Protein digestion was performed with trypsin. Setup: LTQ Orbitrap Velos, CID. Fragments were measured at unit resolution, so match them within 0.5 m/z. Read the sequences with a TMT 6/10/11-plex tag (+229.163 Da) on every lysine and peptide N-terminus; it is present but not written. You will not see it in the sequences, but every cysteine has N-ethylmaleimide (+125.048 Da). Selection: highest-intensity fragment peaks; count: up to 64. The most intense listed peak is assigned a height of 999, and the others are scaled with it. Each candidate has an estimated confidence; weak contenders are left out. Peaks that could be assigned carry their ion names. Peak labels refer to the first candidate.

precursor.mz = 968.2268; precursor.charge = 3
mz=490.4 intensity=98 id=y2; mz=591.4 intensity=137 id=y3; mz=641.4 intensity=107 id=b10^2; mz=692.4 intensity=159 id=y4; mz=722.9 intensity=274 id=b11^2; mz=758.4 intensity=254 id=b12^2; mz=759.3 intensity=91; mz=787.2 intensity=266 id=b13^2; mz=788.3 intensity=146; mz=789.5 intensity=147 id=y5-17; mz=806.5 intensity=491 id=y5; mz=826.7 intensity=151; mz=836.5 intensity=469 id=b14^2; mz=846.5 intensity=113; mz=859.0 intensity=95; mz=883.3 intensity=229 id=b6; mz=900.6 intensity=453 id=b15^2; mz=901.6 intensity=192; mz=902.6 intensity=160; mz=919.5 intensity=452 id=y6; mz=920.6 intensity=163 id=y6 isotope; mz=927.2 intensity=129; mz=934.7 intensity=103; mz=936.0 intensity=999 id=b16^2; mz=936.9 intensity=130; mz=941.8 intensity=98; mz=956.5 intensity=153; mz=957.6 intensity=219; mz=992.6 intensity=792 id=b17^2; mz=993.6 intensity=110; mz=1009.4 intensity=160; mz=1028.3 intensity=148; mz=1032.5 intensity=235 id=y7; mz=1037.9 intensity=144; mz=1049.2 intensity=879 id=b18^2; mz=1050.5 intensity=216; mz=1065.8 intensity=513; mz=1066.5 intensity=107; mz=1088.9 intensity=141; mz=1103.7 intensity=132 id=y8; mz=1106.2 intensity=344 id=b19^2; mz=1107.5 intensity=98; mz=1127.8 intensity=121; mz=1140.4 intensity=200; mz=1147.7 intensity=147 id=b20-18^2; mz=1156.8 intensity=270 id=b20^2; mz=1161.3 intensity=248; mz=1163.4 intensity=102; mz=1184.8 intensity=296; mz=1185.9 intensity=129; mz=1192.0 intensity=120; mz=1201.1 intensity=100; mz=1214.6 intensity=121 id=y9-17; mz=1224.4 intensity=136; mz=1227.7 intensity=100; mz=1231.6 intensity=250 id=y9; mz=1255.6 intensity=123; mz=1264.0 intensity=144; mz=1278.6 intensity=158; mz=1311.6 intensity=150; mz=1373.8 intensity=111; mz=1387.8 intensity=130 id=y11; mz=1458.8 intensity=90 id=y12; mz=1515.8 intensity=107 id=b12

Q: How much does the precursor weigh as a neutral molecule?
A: The value is 2901.659 Da, the product of (m/z − 1.00728) and 3.

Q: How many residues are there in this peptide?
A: Length: 23 residues.

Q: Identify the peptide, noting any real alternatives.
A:
#1 GRLDVLVNNAYAGVQAILNTTNK [99%]